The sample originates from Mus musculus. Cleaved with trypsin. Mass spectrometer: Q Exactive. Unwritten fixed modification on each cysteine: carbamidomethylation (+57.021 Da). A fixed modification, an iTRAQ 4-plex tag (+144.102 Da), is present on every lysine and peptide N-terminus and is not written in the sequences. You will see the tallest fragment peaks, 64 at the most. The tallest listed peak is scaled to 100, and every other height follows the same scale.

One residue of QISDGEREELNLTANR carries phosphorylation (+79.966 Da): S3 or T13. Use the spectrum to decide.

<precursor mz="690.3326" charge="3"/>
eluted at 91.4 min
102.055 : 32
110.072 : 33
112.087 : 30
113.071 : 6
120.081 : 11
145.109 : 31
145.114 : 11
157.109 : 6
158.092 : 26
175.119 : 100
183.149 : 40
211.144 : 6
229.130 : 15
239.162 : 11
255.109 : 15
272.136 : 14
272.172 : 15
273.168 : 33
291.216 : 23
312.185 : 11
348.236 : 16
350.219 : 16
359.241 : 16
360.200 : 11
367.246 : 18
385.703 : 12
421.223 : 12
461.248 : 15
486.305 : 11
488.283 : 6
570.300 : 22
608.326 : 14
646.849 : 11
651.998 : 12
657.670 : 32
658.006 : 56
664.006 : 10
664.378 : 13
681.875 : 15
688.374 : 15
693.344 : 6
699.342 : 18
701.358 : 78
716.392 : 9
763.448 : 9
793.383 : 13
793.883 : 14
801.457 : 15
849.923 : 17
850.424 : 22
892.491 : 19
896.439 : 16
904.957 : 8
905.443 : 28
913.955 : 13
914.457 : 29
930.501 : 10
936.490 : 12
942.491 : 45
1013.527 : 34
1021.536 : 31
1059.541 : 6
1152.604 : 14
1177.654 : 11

QIS[+79.9663]DGEREELNLTANR, modified at S3. y6 at 688.374, y12++ at 701.358 and y7 at 801.457: consistent with S3, not with T13.

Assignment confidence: almost certain
Ions assigned: [(102.055, "imm. E"), (112.087, "imm. R-NH3"), (145.109, "intact tag"), (157.109, "y1-H2O"), (158.092, "y1-NH3"), (175.119, "y1"), (272.136, "y2-NH3"), (273.168, "b1"), (360.200, "y3"), (461.248, "y4"), (570.300, "b4-H3PO4"), (608.326, "y10++"), (657.670, "precursor-H3PO4+++"), (658.006, "precursor-H3PO4+++ iso1"), (688.374, "y6"), (699.342, "b11-H3PO4++"), (701.358, "y12++"), (793.383, "y14-H3PO4++"), (793.883, "y14-H3PO4++ iso1"), (801.457, "y7"), (849.923, "y15-H3PO4++"), (850.424, "y15-H3PO4++ iso1"), (930.501, "y8"), (1059.541, "y9")]